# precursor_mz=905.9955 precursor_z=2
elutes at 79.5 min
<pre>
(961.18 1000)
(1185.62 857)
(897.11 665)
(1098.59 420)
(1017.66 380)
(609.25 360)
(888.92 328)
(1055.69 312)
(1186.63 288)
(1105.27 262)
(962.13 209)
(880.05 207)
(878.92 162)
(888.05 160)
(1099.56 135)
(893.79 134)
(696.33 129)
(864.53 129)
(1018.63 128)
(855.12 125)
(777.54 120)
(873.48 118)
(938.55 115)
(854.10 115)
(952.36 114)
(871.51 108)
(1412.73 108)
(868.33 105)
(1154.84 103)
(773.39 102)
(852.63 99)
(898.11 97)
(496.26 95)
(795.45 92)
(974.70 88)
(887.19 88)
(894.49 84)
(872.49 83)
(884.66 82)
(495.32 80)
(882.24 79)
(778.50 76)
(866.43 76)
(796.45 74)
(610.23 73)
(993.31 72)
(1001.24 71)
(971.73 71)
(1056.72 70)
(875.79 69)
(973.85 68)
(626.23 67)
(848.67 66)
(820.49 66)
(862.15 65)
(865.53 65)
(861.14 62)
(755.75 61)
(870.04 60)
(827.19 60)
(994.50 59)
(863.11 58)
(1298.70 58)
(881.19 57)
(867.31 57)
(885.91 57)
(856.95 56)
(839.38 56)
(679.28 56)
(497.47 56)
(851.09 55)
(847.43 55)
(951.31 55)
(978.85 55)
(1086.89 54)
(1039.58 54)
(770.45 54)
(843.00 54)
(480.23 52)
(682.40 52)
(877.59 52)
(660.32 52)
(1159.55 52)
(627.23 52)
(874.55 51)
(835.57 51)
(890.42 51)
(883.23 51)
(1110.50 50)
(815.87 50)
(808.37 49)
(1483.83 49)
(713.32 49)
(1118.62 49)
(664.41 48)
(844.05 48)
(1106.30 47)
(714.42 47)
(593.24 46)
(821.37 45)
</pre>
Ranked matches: {"QQAANISPEVIQMLLR": 0.99}
Modified residues: none
Explained intensity: 30%
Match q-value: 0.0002
Neutral mass: 1809.976 Da
What each peak is: b5-H2O (495.32); b5-NH3 (496.26); b6-NH3 (609.25); b6-NH3 M+1 (610.23); b6 (626.23); y5 (660.32); b7-NH3 (696.33); b7 (713.32); y6 (773.39); prec-H2O++ (897.11); y9 (1098.59); y9 M+1 (1099.56); y10 (1185.62); y10 M+1 (1186.63); y11 (1298.70); y12 (1412.73); y13 (1483.83)

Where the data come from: Protein cleavage by trypsin. MS2 fragmentation method: CID. Expect fragment mass errors of up to 0.5 m/z.